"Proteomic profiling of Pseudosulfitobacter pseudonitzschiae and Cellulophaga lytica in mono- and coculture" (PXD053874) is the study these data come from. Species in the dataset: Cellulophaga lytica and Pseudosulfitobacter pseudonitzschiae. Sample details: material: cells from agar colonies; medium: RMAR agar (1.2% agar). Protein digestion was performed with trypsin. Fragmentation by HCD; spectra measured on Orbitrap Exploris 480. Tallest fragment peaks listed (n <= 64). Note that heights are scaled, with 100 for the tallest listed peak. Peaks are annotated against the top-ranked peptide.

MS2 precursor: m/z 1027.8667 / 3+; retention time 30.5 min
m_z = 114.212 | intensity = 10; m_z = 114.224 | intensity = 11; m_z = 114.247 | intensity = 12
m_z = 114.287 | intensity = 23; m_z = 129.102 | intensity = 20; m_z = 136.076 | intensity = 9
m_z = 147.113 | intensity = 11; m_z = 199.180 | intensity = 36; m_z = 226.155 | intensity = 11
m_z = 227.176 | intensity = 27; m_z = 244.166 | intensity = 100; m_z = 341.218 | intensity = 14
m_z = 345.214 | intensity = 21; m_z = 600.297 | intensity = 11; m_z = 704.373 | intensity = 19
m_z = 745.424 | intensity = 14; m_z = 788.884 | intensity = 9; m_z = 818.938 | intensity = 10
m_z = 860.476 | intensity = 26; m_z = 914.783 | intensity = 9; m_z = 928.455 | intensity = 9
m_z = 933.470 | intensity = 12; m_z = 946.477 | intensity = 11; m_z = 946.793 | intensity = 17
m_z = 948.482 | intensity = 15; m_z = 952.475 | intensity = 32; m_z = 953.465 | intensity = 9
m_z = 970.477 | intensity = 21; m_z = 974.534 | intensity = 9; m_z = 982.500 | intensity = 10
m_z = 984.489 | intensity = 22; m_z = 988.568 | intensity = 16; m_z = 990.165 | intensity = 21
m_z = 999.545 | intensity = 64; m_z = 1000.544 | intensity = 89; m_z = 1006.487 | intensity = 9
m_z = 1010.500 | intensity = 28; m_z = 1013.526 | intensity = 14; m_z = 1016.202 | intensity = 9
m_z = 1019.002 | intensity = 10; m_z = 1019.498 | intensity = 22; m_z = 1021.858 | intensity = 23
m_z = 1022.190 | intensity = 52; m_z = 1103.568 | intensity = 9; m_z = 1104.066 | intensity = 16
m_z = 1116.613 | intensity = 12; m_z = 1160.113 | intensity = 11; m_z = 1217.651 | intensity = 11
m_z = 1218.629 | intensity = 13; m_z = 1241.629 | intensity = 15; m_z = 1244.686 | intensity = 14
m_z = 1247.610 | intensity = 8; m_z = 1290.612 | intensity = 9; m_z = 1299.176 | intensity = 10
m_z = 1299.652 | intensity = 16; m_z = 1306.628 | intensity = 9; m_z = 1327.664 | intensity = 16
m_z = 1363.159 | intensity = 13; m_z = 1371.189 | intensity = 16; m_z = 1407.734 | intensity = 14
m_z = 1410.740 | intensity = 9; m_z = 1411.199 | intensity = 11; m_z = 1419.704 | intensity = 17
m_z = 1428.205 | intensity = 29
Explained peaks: y1 at 147.113 | y2 at 244.166 | y3 at 345.214 | y8 at 860.476 | y9 at 988.568 | y10 at 1116.613 | y11 at 1244.686 | y12 at 1407.734 | y12^2 at 704.373 | y17^2 at 982.500 | y19^2 at 1103.568 | y20^2 at 1160.113 | y21^2 at 1241.629 | y22^2 at 1299.176 | y23^2 at 1327.664 | y24^2 at 1371.189 | y25^2 at 1428.205 | y25^3 at 952.475 | y26^3 at 990.165 | b2 at 227.176 | b3 at 341.218 | b6 at 600.297 | b11 at 1217.651 | b25^2 at 1419.704 | y1-18 at 129.102 | y2-18 at 226.155 | b22-17^2 at 1247.610 | b25-17^2 at 1411.199 | a2 at 199.180 | p-18^3 at 1021.858 | p-17^3 at 1022.190 | imm Y at 136.076 | y19^2+i at 1104.066
Possible peptides: {"ILNSGDYLNKVNDEVYQQKDSSLLTPK": "firm, 99%"}
Mods: none | Monoisotopic mass: 3080.5666 Da | Precursor mass error: +3.8 ppm | Explained intensity: 55% | Protein: Histidine--tRNA ligase (hisS, F0RHN2) | Residues: 67-93 | Protein's organism: Cellulophaga lytica | Order not fixed by the main ion series: N9-K10, N12-V15, D20-L24